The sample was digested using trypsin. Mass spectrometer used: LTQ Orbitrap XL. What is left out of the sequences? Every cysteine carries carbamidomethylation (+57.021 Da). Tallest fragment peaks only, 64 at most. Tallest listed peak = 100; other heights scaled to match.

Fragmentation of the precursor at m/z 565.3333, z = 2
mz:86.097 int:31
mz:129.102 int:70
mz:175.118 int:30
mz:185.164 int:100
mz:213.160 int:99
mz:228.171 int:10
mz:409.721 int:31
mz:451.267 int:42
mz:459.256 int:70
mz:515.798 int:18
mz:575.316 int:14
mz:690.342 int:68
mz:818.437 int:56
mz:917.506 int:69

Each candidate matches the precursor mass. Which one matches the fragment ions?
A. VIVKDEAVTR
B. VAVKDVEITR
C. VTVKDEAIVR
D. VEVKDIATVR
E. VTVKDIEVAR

(A)

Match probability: 99%
Explained peaks: L/I immonium 86.10, y1 175.12, a2 185.16, b2 213.16, int VK 228.17, y7++ 409.72, y8++ 459.26, y9++ 515.80, y5 575.32, y6 690.34, y7 818.44, y8 917.51